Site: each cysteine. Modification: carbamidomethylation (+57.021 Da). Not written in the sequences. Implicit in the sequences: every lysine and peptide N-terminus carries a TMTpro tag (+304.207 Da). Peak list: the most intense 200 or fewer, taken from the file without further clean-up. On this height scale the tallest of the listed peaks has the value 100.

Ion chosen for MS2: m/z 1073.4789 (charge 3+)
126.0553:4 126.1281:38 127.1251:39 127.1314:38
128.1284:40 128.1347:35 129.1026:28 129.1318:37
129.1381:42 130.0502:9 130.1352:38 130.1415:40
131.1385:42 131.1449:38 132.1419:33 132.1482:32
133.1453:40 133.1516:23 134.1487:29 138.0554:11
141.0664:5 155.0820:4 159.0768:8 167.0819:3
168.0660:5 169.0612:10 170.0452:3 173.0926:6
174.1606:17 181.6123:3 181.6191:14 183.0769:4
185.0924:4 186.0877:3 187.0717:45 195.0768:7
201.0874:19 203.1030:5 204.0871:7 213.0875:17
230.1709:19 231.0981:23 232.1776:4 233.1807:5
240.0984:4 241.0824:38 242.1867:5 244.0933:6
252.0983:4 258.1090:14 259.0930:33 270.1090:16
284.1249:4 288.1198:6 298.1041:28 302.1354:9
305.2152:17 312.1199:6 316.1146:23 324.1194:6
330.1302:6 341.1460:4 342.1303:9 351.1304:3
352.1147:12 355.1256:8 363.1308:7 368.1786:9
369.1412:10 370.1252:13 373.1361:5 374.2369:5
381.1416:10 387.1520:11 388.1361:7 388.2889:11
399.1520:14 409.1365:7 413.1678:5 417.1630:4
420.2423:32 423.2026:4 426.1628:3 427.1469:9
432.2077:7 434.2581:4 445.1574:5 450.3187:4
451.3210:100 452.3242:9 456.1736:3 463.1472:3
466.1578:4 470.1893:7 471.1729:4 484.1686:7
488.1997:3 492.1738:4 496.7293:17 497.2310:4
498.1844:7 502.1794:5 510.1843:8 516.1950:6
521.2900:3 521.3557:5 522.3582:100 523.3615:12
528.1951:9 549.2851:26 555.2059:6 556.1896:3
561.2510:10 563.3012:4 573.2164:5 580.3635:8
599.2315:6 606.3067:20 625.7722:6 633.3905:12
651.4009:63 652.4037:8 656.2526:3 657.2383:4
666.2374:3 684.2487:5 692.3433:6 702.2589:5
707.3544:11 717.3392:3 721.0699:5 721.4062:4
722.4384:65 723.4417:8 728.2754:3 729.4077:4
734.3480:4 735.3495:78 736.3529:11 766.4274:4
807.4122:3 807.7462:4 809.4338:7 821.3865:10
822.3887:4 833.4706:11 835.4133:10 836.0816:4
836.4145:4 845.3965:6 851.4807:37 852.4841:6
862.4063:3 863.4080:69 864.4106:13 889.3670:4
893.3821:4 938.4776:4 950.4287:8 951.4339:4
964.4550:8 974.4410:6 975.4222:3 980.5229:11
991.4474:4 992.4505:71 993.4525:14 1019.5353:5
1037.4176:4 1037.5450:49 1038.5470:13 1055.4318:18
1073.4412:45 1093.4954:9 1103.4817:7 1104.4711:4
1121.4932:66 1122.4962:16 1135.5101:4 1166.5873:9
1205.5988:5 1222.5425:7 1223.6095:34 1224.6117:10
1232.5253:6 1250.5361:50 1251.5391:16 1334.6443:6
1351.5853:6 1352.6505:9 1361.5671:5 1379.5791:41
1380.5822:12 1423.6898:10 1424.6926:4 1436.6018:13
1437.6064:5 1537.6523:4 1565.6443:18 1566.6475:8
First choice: DEGEQEEEEGETEAEGEGEEAEAK
Certainty: 99%
Elemental formula: C117[13C]14H202N28[15N]4O61; Share of listed intensity explained: 78%; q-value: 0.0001; Protein match: Neurofilament medium polypeptide (Nefm, P08553); Protein's organism: Mus musculus
Fragment assignments: 451.3210 [y1+]; 522.3582 [y2+]; 735.3495 [b4+]; 992.4505 [b6+]; 863.4080 [b5+]; 1121.4932 [b7+]; 722.4384 [y4+]; 651.4009 [y3+]; 1250.5361 [b8+]; 1037.5450 [y7+]; 187.0717 [internal-EG]; 131.1385 [tag reporter]; 129.1381 [tag reporter]; 1379.5791 [b9+]; 130.1415 [tag reporter]; 128.1284 [tag reporter]; 133.1453 [tag reporter]; 127.1251 [tag reporter]; 127.1314 [tag reporter]; 130.1352 [tag reporter]; 241.0824 [internal-EE-H2O]; 126.1281 [tag reporter]; 131.1449 [tag reporter]; 129.1318 [tag reporter]; 851.4807 [y5+]; 128.1347 [tag reporter]; 1223.6095 [y9+]; 259.0930 [internal-EE]; 132.1419 [tag reporter]; 420.2423 [b1+]; 132.1482 [tag reporter]; 134.1487 [tag reporter]; 298.1041 [internal-EGE-H2O]; 549.2851 [b2+]; 133.1516 [tag reporter]; 316.1146 [internal-EGE]; 231.0981 [internal-ET]; 606.3067 [b3+]; 201.0874 [internal-EA]; 1565.6443 [b11+]; 305.2152 [intact tag]; 213.0875 [internal-ET-H2O]; 1251.5391 [b8+ 13C]; 270.1090 [internal-GET-H2O]; 1122.4962 [b7+ 13C]; 258.1090 [internal-EQ]; 993.4525 [b6+ 13C]; 1436.6018 [b10+]; 370.1252 [internal-EEE-H2O]; 864.4106 [b5+ 13C]; 1038.5470 [y7+ 13C]; 1380.5822 [b9+ 13C]; 633.3905 [y3-H2O+]; 523.3615 [y2+ 13C]; 736.3529 [b4+ 13C]; 387.1520 [internal-EQE]; 707.3544 [a4+]; 980.5229 [y6+]; 833.4706 [y5-H2O+]; 1224.6117 [y9+ 13C]; 835.4133 [a5+]; 1423.6898 [y11+]; 169.0612 [internal-EG-H2O]; 369.1412 [internal-EQE-H2O]; 302.1354 [internal-TEA]; 1352.6505 [y10+]; 1166.5873 [y8+]; 452.3242 [y1+ 13C]; 1093.4954 [a7+]; 652.4037 [y3+ 13C]; 964.4550 [a6+]; 1566.6475 [b11+ 13C]; 159.0768 [internal-EG-CO]; 723.4417 [y4+ 13C]; 388.1361 [internal-EEE]; 1222.5425 [a8+]; 1103.4817 [b7-H2O+]; 288.1198 [internal-GET]; 312.1199 [internal-EAE-H2O]; 244.0933 [internal-GEG]; 1334.6443 [y10-H2O+]; 852.4841 [y5+ 13C]; 845.3965 [b5-H2O+]; 330.1302 [internal-EAE]; 974.4410 [b6-H2O+]; 516.1950 [internal-EQEE]; 1232.5253 [b8-H2O+]; 173.0926 [internal-EA-CO]; 1351.5853 [a9+]; 203.1030 [internal-ET-CO]; 1361.5671 [b9-H2O+]; 1437.6064 [b10+ 13C]; 373.1361 [internal-EGEG]; 445.1574 [internal-EEEG]; 1205.5988 [y9-H2O+]; 1019.5353 [y7-H2O+]; 284.1249 [internal-TEA-H2O]; 1424.6926 [y11+ 13C]; 417.1630 [internal-EGET]; 183.0769 [internal-EA-H2O]; 836.4145 [a5+ 13C]; 1537.6523 [a11+]; 240.0984 [internal-EQ-H2O]; 1104.4711 [b7-NH3+]; 521.2900 [a2+]; 975.4222 [b6-NH3+]; 717.3392 [b4-H2O+]

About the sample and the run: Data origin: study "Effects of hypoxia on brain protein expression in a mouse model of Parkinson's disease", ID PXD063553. Source species: Mus musculus. The study tests whether chronic continuous hypoxia (11% oxygen) prevents neurodegeneration in a mouse Parkinson's disease model made by intrastriatal injection of alpha-synuclein preformed fibrils, with alpha-synuclein monomer as the control. Substantia nigra proteomes and phosphoproteomes from four groups (monomer or fibril injection, each under normoxia or hypoxia) were quantified by TMTpro multiplexing. Substantia nigra lysed in urea/SDS EPPS buffer, reduced, alkylated, SP3 cleanup, Lys-C/trypsin digestion, TMTpro labelling and pooling; Fe-NTA phosphopeptide enrichment, flow-through for total proteome with basic reversed-phase fractionation; Orbitrap Fusion Lumos/Eclipse LC-MS/MS. The protein sample was treated with trypsin for digestion. Fragment ions were generated by HCD.